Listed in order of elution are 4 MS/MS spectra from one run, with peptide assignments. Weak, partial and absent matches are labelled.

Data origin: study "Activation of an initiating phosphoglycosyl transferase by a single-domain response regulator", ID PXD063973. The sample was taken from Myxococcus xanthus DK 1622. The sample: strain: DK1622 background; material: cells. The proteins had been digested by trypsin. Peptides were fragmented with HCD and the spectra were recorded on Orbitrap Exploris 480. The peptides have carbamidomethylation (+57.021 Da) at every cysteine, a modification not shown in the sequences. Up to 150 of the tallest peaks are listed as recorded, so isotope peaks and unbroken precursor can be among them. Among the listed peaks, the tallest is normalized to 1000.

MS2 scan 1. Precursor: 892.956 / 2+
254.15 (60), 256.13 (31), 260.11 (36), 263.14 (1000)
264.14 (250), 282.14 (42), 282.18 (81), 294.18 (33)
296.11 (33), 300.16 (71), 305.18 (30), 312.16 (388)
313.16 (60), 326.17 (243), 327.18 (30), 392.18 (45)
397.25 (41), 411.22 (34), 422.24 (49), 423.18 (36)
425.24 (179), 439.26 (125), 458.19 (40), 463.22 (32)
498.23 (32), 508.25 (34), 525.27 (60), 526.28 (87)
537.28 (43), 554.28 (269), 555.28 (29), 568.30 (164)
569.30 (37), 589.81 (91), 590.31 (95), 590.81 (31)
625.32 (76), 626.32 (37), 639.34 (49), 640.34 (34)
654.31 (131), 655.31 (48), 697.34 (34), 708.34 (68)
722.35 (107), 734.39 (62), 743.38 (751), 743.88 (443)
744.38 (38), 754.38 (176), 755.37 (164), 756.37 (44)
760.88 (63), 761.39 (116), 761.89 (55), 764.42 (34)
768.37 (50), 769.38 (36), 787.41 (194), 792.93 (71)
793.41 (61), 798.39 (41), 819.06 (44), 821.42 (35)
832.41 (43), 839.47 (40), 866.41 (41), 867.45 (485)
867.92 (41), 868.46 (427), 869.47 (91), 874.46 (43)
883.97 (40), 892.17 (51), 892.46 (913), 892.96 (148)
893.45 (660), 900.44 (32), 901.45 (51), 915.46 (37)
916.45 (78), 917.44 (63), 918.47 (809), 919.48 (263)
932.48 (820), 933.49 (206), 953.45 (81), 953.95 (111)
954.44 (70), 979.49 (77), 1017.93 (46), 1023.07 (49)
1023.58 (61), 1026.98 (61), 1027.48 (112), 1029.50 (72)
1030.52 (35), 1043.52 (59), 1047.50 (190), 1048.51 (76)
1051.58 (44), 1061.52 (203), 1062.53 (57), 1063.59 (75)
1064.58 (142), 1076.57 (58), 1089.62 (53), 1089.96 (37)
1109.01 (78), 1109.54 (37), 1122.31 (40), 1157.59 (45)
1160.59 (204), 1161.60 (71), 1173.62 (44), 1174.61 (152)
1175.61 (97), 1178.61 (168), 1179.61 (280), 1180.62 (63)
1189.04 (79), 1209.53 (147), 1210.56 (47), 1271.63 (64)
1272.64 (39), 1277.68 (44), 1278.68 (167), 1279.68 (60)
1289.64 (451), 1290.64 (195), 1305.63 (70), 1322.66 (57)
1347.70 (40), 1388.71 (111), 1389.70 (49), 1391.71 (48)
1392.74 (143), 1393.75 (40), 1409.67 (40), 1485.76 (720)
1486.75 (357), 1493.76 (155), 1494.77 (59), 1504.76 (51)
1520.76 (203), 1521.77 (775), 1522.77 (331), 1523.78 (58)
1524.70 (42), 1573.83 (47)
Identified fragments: no assignments
Top hit: no confident match

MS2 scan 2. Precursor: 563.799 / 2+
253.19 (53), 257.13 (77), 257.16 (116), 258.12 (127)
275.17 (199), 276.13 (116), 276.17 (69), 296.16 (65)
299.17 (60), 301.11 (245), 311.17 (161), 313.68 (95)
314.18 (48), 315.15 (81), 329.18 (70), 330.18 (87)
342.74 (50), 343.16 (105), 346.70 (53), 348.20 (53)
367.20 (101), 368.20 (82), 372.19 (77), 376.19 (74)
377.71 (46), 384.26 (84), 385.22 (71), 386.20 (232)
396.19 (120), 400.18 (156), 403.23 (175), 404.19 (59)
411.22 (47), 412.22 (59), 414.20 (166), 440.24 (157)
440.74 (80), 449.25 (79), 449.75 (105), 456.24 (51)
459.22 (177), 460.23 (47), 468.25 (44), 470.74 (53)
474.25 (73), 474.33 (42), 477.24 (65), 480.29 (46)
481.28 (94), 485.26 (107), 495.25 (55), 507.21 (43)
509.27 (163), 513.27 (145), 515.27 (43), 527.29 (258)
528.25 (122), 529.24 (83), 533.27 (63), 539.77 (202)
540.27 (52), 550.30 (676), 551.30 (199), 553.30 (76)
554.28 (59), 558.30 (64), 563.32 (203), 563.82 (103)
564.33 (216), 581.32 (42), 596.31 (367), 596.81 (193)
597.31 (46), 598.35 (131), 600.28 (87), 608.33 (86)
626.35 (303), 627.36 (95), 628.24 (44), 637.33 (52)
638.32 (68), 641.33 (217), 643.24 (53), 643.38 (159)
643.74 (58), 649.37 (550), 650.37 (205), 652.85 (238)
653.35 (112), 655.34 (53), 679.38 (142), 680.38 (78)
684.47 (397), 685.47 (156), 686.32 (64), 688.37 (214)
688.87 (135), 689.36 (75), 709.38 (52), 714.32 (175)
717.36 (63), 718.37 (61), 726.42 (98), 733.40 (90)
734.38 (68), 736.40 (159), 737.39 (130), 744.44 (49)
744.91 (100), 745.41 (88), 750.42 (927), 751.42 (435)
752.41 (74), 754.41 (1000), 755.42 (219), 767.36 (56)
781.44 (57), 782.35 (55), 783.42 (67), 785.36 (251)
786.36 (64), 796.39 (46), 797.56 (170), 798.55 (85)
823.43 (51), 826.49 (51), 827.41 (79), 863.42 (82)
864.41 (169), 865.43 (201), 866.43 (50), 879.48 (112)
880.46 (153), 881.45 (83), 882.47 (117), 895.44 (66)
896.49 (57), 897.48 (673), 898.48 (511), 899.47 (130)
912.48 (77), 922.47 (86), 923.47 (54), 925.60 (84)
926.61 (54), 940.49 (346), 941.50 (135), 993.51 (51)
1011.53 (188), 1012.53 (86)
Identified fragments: 275.17 is y(2) +QK | 403.23 is y(3) +Q | 550.30 is y(4) +F | 649.37 is y(5) +V | 750.42 is y(6) +T | 897.48 is y(7) +F | 449.25 is y(7) 2+ | 376.19 is b(3) +DLF | 477.24 is b(4) +T | 257.16 is y(2)-H2O | 385.22 is y(3)-H2O | 386.20 is y(3)-NH3 | 533.27 is y(4)-NH3 | 733.40 is y(6)-NH3 | 367.20 is y(6)-NH3 2+ | 879.48 is y(7)-H2O | 880.46 is y(7)-NH3 | 440.24 is y(7)-H2O 2+ | 459.22 is b(4)-H2O | 558.30 is b(5)-H2O | 348.20 is a(3) | 404.19 is int. FQQ | 440.74 is y(7)-H2O 2+ M+1 | 449.75 is y(7) 2+ M+1 | 460.23 is b(4)-H2O M+1 | 551.30 is y(4) M+1 | 650.37 is y(5) M+1 | 751.42 is y(6) M+1 | 898.48 is y(7) M+1
Top hit: DLFTVFQQK selected as M+1, 0.90

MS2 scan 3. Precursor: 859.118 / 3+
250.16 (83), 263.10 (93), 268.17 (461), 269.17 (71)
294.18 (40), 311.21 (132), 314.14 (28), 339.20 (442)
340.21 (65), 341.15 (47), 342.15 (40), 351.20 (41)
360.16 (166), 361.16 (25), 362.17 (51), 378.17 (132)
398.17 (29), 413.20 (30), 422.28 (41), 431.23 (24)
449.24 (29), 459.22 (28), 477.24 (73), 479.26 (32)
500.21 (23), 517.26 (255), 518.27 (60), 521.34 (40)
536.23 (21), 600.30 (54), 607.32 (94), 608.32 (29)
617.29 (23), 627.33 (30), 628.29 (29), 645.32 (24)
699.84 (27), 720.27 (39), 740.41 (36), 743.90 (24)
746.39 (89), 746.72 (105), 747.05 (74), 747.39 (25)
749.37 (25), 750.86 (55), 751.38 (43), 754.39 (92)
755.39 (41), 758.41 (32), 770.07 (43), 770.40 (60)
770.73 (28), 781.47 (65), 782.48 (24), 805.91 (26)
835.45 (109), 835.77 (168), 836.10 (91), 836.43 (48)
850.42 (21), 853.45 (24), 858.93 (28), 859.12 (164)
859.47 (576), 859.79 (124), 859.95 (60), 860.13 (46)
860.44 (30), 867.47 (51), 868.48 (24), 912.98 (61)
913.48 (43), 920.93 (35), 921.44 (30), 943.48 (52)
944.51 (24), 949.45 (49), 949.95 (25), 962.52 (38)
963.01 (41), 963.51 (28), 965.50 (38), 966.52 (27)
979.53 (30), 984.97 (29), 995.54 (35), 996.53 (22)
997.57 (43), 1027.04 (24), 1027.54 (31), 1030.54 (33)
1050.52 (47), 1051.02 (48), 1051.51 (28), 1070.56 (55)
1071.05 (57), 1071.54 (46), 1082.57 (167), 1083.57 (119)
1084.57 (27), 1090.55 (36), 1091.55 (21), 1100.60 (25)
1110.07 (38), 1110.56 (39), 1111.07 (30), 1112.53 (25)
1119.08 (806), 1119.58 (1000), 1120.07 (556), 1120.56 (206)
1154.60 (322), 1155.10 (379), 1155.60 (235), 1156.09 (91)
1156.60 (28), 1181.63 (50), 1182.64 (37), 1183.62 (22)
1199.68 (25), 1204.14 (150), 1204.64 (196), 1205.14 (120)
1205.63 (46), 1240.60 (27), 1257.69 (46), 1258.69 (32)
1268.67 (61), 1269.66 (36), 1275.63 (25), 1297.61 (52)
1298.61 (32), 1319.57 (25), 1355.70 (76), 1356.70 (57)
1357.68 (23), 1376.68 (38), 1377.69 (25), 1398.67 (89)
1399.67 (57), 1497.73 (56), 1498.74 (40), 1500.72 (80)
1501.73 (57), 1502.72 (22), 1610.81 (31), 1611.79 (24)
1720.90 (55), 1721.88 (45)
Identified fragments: no assignments
Top hit: unknown

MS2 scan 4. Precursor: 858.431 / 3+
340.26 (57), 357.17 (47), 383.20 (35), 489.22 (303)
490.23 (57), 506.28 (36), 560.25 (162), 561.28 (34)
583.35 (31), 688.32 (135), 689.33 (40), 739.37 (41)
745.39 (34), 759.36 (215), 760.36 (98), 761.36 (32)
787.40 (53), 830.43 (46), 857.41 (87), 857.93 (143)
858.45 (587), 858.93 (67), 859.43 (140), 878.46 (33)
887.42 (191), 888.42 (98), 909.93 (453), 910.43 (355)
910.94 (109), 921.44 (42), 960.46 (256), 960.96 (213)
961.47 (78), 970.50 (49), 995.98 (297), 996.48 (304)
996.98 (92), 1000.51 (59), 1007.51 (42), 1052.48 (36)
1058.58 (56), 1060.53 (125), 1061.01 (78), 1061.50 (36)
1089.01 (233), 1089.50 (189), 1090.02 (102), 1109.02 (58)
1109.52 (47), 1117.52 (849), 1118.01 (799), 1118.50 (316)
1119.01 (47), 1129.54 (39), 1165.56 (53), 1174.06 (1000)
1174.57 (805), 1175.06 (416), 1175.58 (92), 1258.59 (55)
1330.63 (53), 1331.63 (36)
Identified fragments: no assignments
Top hit: unknown